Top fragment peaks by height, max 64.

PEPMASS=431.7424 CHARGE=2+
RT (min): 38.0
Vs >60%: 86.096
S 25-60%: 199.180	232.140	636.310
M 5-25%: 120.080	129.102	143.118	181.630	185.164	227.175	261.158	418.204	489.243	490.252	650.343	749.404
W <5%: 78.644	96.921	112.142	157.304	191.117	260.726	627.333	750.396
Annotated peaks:
mz,ion
232.140,y2 +GR
418.204,y4 +AD
489.243,y5 +A
636.310,y6 +F
227.175,b2 +LL
199.180,a2
261.158,LF internal
86.096,imm. L/I
120.080,imm. F
Best candidate: LLFAADGR
Confidence: high
Theoretical neutral mass: 861.4709 Da
Share of listed intensity explained: 78%
Bond coverage: 4 of 7
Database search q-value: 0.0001
Observed mass: 861.470 Da
Residues whose order the peaks leave open: A5-D6, G7-R8

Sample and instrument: The sample was taken from Arabidopsis thaliana. Sample conditions: material: seedlings; time: 1 week old; genotype: wild type; treatment: GFP-Trap pull-down; extract: GFP-Trap immunoprecipitate, on-bead digest. Proteolysis was carried out with trypsin. Acquired on Orbitrap Eclipse with HCD.